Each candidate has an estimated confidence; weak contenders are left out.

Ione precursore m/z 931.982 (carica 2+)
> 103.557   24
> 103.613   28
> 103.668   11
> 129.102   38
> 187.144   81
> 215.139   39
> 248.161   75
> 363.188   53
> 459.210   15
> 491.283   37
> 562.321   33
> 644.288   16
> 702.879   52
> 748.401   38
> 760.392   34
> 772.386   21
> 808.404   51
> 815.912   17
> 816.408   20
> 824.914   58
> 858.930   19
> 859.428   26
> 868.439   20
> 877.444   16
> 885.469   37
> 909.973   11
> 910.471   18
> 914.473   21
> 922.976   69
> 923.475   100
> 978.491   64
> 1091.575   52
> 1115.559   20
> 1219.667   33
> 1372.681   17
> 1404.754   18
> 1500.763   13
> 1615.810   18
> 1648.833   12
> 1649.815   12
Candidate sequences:
* TIEDGQKITEWAKDTK - 0.99
Modifications: none; Molecular formula: C81H131N21O29; Bond coverage: 13 of 15; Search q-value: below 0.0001; Source protein: NAD(P)H: rubredoxin oxidoreductase (NPOR) (MMP1259, Q6LXT8); Protein positions: 131-146; Species: Methanococcus maripaludis; Stretches of unproven order: T1-I2, G5-Q6
Fragment matches: 923.48 (prec-NH3^2) | 187.14 (a2) | 248.16 (y2) | 922.98 (prec-H2O^2) | 978.49 (y8) | 824.91 (y14^2) | 363.19 (y3) | 1091.58 (y9) | 702.88 (y12^2) | 808.40 (b14^2) | 215.14 (b2) | 129.10 (y1-H2O) | 748.40 (y6) | 885.47 (b8) | 491.28 (y4) | 760.39 (y13^2) | 562.32 (y5) | 1219.67 (y10) | 859.43 (y7-H2O) | 772.39 (b7) | 868.44 (b8-NH3) | 1115.56 (b10) | 816.41 (y14-NH3^2) | 858.93 (b15^2) | 1404.75 (y12) | 1615.81 (b14) | 1372.68 (b12) | 815.91 (y14-H2O^2) | 644.29 (b6) | 877.44 (y7) | 459.21 (b4) | 1500.76 (b13) | 1648.83 (y14)

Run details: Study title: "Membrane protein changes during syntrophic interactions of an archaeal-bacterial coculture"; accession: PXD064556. The study covers Nitratidesulfovibrio vulgaris str. Hildenborough and Methanococcus maripaludis S2. Experimental condition: treatment: monoculture; material: whole cells; medium: CCMA medium, anaerobic, 37 °C; time: stationary phase. Peptides were generated by digestion with trypsin. Data were collected with HCD fragmentation on Orbitrap Exploris 480.